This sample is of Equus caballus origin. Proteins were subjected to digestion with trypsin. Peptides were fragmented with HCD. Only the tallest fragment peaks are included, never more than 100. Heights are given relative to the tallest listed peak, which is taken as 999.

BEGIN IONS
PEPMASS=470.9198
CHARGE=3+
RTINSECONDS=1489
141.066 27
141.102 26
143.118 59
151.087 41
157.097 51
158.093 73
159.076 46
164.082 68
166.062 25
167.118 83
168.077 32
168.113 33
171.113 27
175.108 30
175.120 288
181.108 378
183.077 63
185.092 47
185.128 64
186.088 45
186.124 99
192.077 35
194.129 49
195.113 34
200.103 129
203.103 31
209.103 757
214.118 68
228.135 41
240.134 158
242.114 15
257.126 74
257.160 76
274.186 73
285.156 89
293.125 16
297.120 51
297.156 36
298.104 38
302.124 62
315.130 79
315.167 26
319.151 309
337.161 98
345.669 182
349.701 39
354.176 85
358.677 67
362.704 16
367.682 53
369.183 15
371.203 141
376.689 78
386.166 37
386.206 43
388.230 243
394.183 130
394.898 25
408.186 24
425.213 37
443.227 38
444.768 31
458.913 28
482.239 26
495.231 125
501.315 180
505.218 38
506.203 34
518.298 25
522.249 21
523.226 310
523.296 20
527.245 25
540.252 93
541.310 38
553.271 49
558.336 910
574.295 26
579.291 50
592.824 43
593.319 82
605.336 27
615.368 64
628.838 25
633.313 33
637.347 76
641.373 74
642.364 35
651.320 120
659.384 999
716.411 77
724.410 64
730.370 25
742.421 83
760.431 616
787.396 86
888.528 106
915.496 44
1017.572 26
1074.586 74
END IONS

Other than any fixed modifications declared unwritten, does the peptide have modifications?
Nope.

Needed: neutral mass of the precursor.
Neutral mass: 1409.738 Da; formula: (m/z − 1.00728) × 3.

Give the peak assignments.
mz,ion
175.12,y1+ +R
274.19,y2+ +V
388.23,y3+ +N
501.32,y4+ +I
558.34,y5+ +G
659.38,y6+ +T
760.43,y7+ +T
888.53,y8+ +K
444.77,y8++
1017.57,y9+ +E
1074.59,y10+ +G
637.35,y12++ +AQ
209.10,b2+ +HA
337.16,b3+ +Q
394.18,b4+ +G
523.23,b5+ +E
651.32,b6+ +K
376.69,b7++ +T
158.09,y1-NH3+
257.16,y2-NH3+
371.20,y3-NH3+
541.31,y5-NH3+
641.37,y6-H2O+
642.36,y6-NH3+
742.42,y7-H2O+
592.82,y11-H2O++
593.32,y11-NH3++
628.84,y12-NH3++
319.15,b3-H2O+
505.22,b5-H2O+
506.20,b5-NH3+
633.31,b6-H2O+
367.68,b7-H2O++
181.11,a2+
495.23,a5+
141.07,internal TG-H2O
143.12,internal GI-CO
159.08,internal TG
171.11,internal GI
175.11,internal TT-CO
185.09,internal TT-H2O
186.09,internal QG
186.12,internal NV-CO
200.10,internal AQ
203.10,internal TT
214.12,internal NV
228.14,internal IN
257.13,internal AQG
285.16,internal GIN
297.12,internal QGE-H2O
297.16,internal GEK-H2O
315.13,internal QGE
315.17,internal GEK
386.17,internal AQGE
386.21,internal TGIN
443.23,internal QGEK

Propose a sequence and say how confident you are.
{"HAQGEKTTGINVR": "secure, 99%"}